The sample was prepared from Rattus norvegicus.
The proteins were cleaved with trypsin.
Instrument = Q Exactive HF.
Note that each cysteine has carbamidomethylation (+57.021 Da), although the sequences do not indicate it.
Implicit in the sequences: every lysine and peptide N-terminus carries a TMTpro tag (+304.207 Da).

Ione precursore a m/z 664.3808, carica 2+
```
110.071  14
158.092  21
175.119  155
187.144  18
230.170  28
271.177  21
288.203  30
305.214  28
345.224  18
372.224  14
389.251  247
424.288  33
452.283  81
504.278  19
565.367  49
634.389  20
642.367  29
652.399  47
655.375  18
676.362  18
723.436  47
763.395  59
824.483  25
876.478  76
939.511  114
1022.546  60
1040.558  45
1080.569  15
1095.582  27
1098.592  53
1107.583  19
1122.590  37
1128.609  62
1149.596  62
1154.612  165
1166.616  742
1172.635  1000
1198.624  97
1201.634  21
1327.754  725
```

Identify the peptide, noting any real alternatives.
FISATDTIR (firm)

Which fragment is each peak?
- 158.092: y(1)-NH3
- 175.119: y(1)
- 271.177: y(2)-NH3
- 288.203: y(2)
- 305.214: cleaved tag
- 372.224: y(3)-NH3
- 389.251: y(3)
- 424.288: a(1)
- 452.283: b(1)
- 504.278: y(4)
- 565.367: b(2)
- 634.389: b(3)-H2O
- 652.399: b(3)
- 655.375: prec-H2O(2+)
- 676.362: y(6)
- 723.436: b(4)
- 763.395: y(7)
- 824.483: b(5)
- 876.478: y(8)
- 939.511: b(6)
- 1022.546: b(7)-H2O
- 1040.558: b(7)
- 1327.754: prec

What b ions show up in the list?
b1, b2, b3, b4, b5, b6 and b7.

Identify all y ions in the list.
y1, y2, y3, y4, y6, y7 and y8.

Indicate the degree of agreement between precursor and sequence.
The m/z should be 664.3807 in theory, so the error is +0.2 ppm.